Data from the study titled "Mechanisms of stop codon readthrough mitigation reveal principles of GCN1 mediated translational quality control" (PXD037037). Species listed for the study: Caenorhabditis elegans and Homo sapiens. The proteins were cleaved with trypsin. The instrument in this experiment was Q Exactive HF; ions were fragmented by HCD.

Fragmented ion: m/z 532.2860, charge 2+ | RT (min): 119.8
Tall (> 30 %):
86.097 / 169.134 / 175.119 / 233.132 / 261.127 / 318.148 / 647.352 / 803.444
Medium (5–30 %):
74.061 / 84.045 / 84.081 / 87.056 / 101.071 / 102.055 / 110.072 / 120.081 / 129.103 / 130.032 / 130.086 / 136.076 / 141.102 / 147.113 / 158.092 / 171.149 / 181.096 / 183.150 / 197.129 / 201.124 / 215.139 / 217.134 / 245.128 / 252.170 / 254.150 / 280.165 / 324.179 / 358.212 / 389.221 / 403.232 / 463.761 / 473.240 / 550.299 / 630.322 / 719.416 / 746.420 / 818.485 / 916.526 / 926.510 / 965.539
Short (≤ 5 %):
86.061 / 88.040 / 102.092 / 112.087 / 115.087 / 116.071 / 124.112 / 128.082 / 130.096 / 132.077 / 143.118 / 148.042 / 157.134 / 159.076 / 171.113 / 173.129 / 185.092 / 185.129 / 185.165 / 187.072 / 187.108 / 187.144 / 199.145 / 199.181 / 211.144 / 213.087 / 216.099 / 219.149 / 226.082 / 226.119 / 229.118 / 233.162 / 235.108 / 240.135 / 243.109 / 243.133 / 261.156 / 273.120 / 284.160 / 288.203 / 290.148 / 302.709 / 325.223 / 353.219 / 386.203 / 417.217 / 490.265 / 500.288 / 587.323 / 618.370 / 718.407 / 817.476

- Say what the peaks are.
  y1 (175.119) | y2 (290.148) | y3 (403.232) | y4 (550.299) | y5 (647.352) | y5^2 (324.179) | y6 (746.420) | y7 (803.444) | y8 (916.526) | b2 (261.127) | b3 (318.148) | b4 (417.217) | y1-17 (158.092) | y2-17 (273.120) | y3-17 (386.203) | y5-17 (630.322) | b2-64 (197.129) | b3-64 (254.150) | b4-64 (353.219) | a2 (233.132) | a4 (389.221) | prec-64^2 (500.288) | int(LG-28) (143.118) | int(LG) (171.113) | int(ID-28) (201.124) | int(PF-28) (217.134) | int(ID) (229.118) | int(PF) (245.128) | int(PFI) (358.212) | int(PFID) (473.240) | L/I immonium (86.097) | D immonium (88.040) | R-17 immonium (112.087) | F immonium (120.081)

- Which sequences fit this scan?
  M[Oxidation]LGVPFIDR - firm